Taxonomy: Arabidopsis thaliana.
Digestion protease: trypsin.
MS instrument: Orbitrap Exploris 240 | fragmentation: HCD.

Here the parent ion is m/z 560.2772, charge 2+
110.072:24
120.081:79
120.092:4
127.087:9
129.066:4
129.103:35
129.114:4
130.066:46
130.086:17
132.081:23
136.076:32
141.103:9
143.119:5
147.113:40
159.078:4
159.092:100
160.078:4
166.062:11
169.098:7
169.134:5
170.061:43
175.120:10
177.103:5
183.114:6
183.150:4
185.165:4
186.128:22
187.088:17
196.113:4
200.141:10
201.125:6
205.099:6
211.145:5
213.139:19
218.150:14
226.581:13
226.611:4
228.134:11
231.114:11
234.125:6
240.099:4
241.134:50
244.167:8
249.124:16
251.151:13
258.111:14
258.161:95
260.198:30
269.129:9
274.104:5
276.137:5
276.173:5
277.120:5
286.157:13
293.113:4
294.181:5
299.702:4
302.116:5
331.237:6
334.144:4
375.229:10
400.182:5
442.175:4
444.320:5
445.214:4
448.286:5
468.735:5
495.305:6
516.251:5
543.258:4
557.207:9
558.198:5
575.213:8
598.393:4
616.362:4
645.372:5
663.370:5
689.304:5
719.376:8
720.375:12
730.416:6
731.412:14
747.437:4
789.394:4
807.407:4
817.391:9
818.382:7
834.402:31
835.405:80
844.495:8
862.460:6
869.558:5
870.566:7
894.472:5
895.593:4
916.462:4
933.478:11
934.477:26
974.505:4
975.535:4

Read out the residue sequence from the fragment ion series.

A precursor at m/z 560.2772 with charge 2+ means a neutral mass of 1118.540 Da.

y ladder as read from the C-terminus, with water plus a proton (19.018) as the base:
y1 147.113: +128.095 = K
y2 260.198: +113.085 = L/I
y3 375.229: +115.031 = D
y 719.376: +344.147 = a stretch of undetermined residues
y 834.402: +115.026 = a mass that would fit D
y 933.478: +99.076 = V
Step from the last y ion to MH+: 186.07 = W

Putting the steps together: WV[115.026 Da][344.147 Da]DLK. This is not a full sequence. Mass does not tell L from I, so L stands for either.

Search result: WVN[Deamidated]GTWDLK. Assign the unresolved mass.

- N[Deamidated]: calculated 115.027, observed 115.026
- GTW: calculated 344.148, observed 344.147
Its calculated mass is 1118.540 Da, and the precursor gives 1118.540.

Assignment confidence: confident
Assignments: imm W at 159.092, a2 at 258.161, y1 at 147.113, y1-H2O at 129.103, y7 at 834.402, y2 at 260.198, y1-NH3 at 130.086, b2 at 286.157, y8 at 933.478, y3 at 375.229, y6 at 719.376, N[Deamidated]GT internal at 274.104, TWDL internal at 516.251